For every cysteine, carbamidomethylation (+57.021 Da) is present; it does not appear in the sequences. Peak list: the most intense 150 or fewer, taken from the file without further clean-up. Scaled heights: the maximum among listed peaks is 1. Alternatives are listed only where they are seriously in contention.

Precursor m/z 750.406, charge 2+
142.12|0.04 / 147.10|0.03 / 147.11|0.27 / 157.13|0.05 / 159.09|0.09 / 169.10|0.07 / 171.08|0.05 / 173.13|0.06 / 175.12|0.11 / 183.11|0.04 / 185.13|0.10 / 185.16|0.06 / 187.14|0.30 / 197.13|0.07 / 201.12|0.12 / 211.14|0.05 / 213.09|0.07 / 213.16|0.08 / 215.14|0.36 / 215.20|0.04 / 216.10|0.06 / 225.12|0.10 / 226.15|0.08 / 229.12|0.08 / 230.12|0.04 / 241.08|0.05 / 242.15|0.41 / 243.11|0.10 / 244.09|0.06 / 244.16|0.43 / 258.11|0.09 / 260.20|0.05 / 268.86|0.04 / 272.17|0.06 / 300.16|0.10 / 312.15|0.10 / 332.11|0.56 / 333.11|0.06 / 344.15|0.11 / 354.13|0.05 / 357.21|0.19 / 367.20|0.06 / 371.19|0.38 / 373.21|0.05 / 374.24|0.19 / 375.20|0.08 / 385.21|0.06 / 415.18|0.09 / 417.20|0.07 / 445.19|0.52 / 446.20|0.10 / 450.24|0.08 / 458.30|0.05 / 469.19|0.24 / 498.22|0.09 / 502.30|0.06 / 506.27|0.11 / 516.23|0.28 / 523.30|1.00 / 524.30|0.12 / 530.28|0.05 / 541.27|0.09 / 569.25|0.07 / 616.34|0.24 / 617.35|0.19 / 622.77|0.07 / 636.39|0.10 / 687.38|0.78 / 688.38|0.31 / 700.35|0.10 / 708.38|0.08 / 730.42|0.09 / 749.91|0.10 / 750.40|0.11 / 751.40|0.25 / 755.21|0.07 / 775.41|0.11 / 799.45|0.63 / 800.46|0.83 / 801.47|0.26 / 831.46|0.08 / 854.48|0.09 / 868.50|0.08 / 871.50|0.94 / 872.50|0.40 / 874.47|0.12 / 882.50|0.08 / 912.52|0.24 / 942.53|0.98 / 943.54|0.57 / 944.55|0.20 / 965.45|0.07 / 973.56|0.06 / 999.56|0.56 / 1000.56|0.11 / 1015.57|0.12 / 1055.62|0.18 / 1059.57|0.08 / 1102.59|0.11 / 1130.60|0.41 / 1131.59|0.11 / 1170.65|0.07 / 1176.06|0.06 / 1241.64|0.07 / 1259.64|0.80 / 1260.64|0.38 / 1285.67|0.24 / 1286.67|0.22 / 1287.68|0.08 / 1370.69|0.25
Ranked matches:
* ITDDLAALANQNLK (99%)
Monoisotopic mass: 1498.7991 Da
Backbone bonds with an ion: 12 of 13
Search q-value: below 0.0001
From protein: Cell wall surface anchor family protein (Bd1449, Q6MN16)
Protein's organism: Bdellovibrio bacteriovorus
Observed mass: 1498.797 Da
Residues whose order the peaks leave open: I1-T2
Marked peaks: 147.11 [y1] | 187.14 [a2] | 197.13 [b2-H2O] | 215.14 [b2] | 260.20 [y2] | 300.16 [int. DLA] | 312.15 [b3-H2O] | 332.11 [int. TDD] | 333.11 [int. TDD M+1] | 344.15 [int. DDL] | 357.21 [y3-NH3] | 371.19 [int. DLAA] | 374.24 [y3] | 415.18 [int. DDLA] | 417.20 [a4] | 445.19 [b4] | 446.20 [b4 M+1] | 502.30 [y4] | 616.34 [y5] | 617.35 [y5 M+1] | 687.38 [y6] | 688.38 [y6 M+1] | 700.35 [b7] | 800.46 [y7] | 854.48 [y8-NH3] | 871.50 [y8] | 872.50 [y8 M+1] | 942.53 [y9] | 943.54 [y9 M+1] | 944.55 [y9 M+2] | 1055.62 [y10] | 1170.65 [y11] | 1285.67 [y12] | 1286.67 [y12 M+1] | 1287.68 [y12 M+2]

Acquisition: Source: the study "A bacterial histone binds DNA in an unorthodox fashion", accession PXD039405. Recorded for this sample: organism: Bdellovibrio bacteriovorus; material: cells; extract: whole cell extract; method: Q Exactive, HCD, 120 min gradient. The proteins were cleaved with trypsin. Fragmentation technique: HCD.